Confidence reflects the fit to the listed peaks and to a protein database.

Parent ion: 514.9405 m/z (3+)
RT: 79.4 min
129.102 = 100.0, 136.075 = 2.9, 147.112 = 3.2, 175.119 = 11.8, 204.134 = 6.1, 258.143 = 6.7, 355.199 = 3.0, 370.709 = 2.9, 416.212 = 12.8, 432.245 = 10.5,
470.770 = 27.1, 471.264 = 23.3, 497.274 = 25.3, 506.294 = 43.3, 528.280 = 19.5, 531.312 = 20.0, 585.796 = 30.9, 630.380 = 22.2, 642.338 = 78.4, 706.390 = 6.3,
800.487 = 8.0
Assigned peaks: 175.119: y1+ +R, 370.709: y7++, 470.770: y9++ +LS, 528.280: y10++ +D, 585.796: y11++ +N(deam), 642.338: y12++ +L, 706.390: y13++ +K
Ranked matches:
1) MKLN(deam)DLSPAPGSRR [near certain, 98%]
Modified residues: deamidation on N4
Formula: C64H111N21O21S
Precursor mass error: +0.8 ppm
Intensity explained: 38%
Bonds covered: 7 of 13
Protein's organism: Pseudomonas putida

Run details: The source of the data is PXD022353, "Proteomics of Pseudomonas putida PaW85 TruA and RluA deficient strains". Organism(s): Pseudomonas putida KT2440. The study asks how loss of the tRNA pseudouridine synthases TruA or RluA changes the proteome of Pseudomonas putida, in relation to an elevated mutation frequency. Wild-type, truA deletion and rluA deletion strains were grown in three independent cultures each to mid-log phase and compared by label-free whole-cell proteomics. Sample conditions: strain: PaW85 (KT2440 isogenic); material: whole cells; genotype: wild type; medium: M9 glucose + casamino acids; time: mid-log phase. Protein cleavage by trypsin. Mass spectrometer used: LTQ Orbitrap XL.